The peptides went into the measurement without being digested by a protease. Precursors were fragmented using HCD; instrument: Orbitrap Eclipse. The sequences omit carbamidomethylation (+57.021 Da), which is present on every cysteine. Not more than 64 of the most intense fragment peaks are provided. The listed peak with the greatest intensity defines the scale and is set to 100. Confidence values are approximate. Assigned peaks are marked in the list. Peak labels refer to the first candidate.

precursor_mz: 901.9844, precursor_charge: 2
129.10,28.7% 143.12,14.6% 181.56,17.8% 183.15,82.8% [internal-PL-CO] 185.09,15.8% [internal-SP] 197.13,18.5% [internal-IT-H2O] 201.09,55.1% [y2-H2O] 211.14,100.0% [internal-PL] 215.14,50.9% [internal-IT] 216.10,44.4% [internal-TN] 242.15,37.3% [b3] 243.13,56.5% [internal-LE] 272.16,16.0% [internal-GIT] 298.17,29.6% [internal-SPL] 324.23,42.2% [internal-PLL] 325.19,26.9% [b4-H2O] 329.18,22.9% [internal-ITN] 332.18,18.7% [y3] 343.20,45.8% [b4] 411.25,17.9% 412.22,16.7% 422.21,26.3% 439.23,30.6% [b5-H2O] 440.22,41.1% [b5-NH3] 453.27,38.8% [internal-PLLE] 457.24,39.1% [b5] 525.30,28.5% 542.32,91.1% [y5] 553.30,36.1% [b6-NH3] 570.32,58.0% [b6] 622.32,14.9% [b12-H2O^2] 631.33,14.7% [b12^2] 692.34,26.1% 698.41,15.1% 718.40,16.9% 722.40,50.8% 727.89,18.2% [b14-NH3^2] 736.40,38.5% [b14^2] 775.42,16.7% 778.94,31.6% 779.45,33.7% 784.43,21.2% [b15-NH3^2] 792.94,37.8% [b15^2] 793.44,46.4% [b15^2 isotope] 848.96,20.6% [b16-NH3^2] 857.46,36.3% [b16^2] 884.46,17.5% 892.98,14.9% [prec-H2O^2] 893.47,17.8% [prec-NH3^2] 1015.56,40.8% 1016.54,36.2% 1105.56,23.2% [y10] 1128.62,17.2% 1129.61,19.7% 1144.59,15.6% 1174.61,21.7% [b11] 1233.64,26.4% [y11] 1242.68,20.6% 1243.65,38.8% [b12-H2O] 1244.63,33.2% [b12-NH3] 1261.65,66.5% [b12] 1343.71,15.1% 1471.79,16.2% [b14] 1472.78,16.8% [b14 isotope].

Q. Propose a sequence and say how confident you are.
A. AGITNLKKCSTSPLLEA
Certainty: firm
Also possible: nothing close